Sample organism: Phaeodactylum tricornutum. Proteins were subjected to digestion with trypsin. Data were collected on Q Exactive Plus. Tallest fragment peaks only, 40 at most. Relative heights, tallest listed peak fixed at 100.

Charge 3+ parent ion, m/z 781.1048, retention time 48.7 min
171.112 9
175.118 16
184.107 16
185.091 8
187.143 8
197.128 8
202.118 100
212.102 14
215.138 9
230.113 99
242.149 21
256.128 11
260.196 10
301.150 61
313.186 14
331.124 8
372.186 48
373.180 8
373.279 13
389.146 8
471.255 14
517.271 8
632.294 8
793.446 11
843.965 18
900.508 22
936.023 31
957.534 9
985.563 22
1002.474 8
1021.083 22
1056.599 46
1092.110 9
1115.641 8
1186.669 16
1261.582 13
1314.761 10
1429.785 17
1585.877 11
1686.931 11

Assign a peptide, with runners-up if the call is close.
(cam)-TAAAVALTGVDKADEKQLELLK
Chance of being right: 90%

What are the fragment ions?
171.112 is AV internal | 187.143 is y_3(2+) | 197.128 is LT-18 internal | 202.118 is a_2 | 212.102 is b_2-18 | 215.138 is LT internal | 230.113 is b_2 | 242.149 is QL internal | 260.196 is y_2 | 301.150 is b_3 | 313.186 is AAAV internal | 372.186 is b_4 | 373.279 is y_3 | 471.255 is b_5 | 793.446 is y_14(2+) | 843.965 is y_15(2+) | 900.508 is y_16(2+) | 936.023 is y_17(2+) | 985.563 is y_18(2+) | 1021.083 is y_19(2+) | 1056.599 is y_20(2+) | 1092.110 is y_21(2+) | 1115.641 is y_9 | 1186.669 is y_10 | 1314.761 is y_11 | 1429.785 is y_12 | 1585.877 is y_14 | 1686.931 is y_15

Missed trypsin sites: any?
The enzyme failed to cut after K12 and K16, giving a count of 2.